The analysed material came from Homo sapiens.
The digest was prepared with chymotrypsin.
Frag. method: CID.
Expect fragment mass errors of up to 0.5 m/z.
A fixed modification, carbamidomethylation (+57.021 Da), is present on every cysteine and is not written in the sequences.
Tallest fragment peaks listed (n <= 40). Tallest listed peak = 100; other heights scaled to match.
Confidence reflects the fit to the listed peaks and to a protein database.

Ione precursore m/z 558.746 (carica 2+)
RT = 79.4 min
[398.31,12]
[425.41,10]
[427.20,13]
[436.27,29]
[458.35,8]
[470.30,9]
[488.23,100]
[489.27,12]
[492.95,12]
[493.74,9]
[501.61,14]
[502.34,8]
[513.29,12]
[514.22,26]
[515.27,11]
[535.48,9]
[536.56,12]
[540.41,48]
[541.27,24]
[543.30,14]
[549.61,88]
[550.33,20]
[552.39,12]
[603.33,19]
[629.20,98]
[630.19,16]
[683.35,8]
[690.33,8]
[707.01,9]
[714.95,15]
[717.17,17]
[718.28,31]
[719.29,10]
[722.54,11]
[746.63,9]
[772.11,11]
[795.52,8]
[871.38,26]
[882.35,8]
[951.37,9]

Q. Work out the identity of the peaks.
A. 427.20 -> y4+; 514.22 -> y5+ +S; 629.20 -> y6+ +D; 882.35 -> y9+ +PGV; 488.23 -> b5+; 603.33 -> b6+ +D; 690.33 -> b7+ +S; 951.37 -> b10+ +SSS; 470.30 -> b5-H2O+; 549.61 -> precursor-H2O++; 489.27 -> b5+ iso1; 515.27 -> y5+ iso1; 630.19 -> y6+ iso1

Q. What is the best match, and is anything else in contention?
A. SFPGVDSSSSF
Chance of being right: 0.99
Other candidates: none in contention

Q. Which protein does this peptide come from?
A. Olfactomedin-4 (OLFM4, Q6UX06), residues 36 to 46.

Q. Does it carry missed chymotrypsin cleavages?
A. There are none.

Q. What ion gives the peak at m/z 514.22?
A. mz=514.22; ion=y5+; description=the last 5 residues (SSSSF), charge 1+

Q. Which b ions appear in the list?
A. b5, b6, b7 and b10.